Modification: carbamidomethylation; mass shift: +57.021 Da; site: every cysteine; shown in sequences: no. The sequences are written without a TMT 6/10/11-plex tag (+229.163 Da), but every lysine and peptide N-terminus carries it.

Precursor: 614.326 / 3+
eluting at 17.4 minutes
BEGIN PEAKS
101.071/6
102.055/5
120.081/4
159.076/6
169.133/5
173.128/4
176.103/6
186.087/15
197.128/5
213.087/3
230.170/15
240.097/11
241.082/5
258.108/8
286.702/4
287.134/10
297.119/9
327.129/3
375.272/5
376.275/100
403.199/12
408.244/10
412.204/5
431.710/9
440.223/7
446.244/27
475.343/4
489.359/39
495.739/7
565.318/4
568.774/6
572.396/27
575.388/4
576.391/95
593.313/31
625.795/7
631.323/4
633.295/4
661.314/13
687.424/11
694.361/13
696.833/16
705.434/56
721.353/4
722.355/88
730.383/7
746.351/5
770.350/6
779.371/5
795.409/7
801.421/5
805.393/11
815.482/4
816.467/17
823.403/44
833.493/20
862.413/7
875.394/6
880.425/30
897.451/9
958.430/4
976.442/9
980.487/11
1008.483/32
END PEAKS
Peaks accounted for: y1 at 376.275, y2 at 489.359, y3 at 576.391, y4 at 705.434, y5 at 833.493, b2 at 446.244, b3 at 593.313, b4 at 722.355, b5 at 823.403, b6 at 880.425, b7 at 1008.483, y4-H2O at 687.424, y5-H2O at 815.482, y5-NH3 at 816.467, y5-H2O²⁺ at 408.244, b5-H2O at 805.393, b6-H2O at 862.413, a3 at 565.318, a4 at 694.361, a5 at 795.409, a7 at 980.487, TG internal at 159.076, GQ internal at 186.087, QE-H2O internal at 240.097, QE internal at 258.108, TGQ internal at 287.134, imm Q at 101.071, imm E at 102.055, imm F at 120.081, whole tag at 230.170
Best match: TDFETGQQESIK (0.99)
Elemental formula: C74[13C]8H131N17[15N]2O28 | Calculated mass: 1839.9620 Da | Explained intensity: 76% | Bonds covered: 10 of 11 | From protein: Nucleoporin POM152 (POM152, G0SB44) | Location: 236-247 | Observed mass: 1839.956 Da

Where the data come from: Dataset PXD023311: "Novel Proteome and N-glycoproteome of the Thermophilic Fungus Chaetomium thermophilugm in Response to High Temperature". Sample species: Thermochaetoides thermophila. The protease used was trypsin. Data were collected with HCD fragmentation on Q Exactive Plus.